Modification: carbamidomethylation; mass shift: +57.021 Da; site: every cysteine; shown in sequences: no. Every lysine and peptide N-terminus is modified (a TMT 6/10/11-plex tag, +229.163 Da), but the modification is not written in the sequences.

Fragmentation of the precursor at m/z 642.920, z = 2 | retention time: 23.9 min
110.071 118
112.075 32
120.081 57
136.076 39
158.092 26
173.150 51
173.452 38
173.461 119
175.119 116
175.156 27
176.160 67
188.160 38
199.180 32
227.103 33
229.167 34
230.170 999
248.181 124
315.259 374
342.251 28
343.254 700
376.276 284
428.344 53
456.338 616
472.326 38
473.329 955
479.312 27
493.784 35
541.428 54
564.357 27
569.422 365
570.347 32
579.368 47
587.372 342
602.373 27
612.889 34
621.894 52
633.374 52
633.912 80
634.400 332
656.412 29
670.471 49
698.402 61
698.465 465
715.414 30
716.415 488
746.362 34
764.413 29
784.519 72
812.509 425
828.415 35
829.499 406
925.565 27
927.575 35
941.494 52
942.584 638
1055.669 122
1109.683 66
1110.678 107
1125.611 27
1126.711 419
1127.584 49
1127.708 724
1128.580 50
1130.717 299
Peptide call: LLLENPK
Conf.: secure
Other possibilities: none
Mods: only the fixed ones; Molecular formula: C54[13C]8H107N11[15N]2O15; Calculated mass: 1283.8219 Da; Measured neutral mass: 1283.825 Da
What each peak is: 376.276 is y1 | 473.329 is y2 | 587.372 is y3 | 716.415 is y4 | 829.499 is y5 | 942.584 is y6 | 343.254 is b1 | 456.338 is b2 | 569.422 is b3 | 698.465 is b4 | 812.509 is b5 | 570.347 is y3-NH3 | 698.402 is y4-H2O | 315.259 is a1 | 428.344 is a2 | 541.428 is a3 | 670.471 is a4 | 784.519 is a5 | 633.912 is precursor-H2O(2+) | 634.400 is precursor-NH3(2+) | 230.170 is tag ion

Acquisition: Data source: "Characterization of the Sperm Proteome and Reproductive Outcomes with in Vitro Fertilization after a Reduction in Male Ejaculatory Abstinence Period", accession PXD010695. Species of origin: Homo sapiens. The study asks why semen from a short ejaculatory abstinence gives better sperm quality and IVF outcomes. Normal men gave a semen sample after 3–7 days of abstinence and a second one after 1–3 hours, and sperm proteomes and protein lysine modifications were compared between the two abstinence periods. Conditions of this sample: material: sperm from semen; clinical group: normal. Enzymatic digestion was performed using trypsin. The fragmentation method was HCD, and the measurements were made on Orbitrap Fusion.